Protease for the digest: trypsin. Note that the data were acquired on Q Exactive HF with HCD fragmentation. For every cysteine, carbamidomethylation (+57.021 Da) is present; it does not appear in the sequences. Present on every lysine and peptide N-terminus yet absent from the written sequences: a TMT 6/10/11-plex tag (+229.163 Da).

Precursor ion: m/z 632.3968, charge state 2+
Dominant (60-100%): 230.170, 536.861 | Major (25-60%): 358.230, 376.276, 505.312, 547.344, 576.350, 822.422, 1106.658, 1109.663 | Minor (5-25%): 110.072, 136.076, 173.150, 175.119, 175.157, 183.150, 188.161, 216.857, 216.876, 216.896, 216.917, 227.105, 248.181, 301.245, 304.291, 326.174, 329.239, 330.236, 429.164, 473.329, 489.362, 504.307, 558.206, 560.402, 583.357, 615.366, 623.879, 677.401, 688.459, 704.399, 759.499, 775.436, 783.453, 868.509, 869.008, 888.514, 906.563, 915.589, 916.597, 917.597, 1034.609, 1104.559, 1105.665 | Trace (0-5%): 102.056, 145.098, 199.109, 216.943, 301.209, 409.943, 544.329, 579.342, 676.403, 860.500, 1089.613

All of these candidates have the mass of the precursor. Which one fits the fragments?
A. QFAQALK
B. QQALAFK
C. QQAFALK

Option A, QFAQALK.

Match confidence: 0.99
Marked peaks:
ion	m/z
y1 +K	376.276
y2 +L	489.362
y3 +A	560.402
y4 +Q	688.459
y5 +A	759.499
y6 +F	906.563
b1 +Q	358.230
b4 +FAQ	704.399
b5 +A	775.436
b6 +L	888.514
a1	330.236
a4	676.403
prec-NH3++	623.879
cleaved tag	230.170